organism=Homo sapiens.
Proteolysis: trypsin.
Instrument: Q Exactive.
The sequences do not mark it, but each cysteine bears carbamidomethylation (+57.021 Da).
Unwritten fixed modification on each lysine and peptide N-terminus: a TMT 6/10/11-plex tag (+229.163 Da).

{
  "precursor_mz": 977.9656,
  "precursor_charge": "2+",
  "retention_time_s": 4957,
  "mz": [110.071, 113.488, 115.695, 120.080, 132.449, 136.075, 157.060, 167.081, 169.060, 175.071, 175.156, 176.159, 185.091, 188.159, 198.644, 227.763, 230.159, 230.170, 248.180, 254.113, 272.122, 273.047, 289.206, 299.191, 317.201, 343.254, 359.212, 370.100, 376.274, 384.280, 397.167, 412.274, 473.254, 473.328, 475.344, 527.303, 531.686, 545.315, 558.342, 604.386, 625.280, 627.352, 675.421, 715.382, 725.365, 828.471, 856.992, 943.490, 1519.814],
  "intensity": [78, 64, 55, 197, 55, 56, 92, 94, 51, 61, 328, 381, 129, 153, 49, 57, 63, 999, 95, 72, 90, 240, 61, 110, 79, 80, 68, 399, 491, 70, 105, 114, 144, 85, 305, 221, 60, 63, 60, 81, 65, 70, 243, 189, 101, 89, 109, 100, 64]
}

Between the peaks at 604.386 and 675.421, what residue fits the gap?
Here the gap is 71.035, a match for alanine (A) with its residue mass of 71.037.

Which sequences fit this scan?
1. S(+79.97)LDM(+15.99)DS(+79.97)IIAEVK: 0.99

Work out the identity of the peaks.
376.274 → y1
475.344 → y2
604.386 → y3
675.421 → y4
397.167 → b1
625.280 → b3
412.274 → b2-H3PO4
527.303 → b3-H3PO4
230.170 → intact tag